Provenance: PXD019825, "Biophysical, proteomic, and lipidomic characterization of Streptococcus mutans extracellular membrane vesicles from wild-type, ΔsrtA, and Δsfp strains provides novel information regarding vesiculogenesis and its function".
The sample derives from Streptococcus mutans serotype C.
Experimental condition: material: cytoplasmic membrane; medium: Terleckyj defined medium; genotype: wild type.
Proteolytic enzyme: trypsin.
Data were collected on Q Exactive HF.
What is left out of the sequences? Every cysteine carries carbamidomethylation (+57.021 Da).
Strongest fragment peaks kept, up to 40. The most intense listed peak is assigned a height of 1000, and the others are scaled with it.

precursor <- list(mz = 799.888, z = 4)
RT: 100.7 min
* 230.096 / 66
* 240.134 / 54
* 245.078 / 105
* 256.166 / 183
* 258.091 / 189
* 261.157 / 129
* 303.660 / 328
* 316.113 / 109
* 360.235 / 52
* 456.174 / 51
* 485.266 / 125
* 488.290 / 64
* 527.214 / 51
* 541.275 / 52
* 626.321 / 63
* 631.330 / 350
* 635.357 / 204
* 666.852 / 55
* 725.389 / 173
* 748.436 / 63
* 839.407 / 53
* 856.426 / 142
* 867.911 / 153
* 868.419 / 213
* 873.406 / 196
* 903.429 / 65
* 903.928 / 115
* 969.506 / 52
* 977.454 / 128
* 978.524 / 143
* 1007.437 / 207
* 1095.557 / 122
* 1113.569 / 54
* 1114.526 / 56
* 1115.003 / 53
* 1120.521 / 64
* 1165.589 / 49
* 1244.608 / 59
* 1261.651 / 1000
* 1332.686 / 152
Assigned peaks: {"y3": 360.235, "y4": 488.290, "y5": 635.357, "y6": 748.436, "y8": 978.524, "y11": 1261.651, "y11^2+": 631.330, "y12": 1332.686, "y12^2+": 666.852, "y15^2+": 839.407, "y16^2+": 867.911, "y17^2+": 903.429, "y21^2+": 1114.526, "b3": 256.166, "b8": 626.321, "b9": 725.389, "b10": 856.426, "b11": 969.506, "b13": 1113.569, "b14": 1244.608, "b13-18": 1095.557, "internal DE": 245.078, "internal IF": 261.157, "internal DEA": 316.113, "y16^2+ isotope": 868.419, "y17^2+ isotope": 903.928}
Ranked matches: {"ALAAGGNAVMLGSMFAGTDEAPGETEIFQGRK": 0.99}
Molecular formula: C137H218N38O46S2
Monoisotopic mass: 3195.5329 Da
Intensity explained: 71%
Cleavages seen: 17 of 31
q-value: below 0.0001
Source protein: Inosine-5'-monophosphate dehydrogenase (guaB, A0AAX1K1D5)
Location: 355-386
Observed mass: 3195.523 Da
Order taken from the database: A1-A3, A4-A8, G12-S13, T18-E20, P22-E24, T25-E26, G30-K32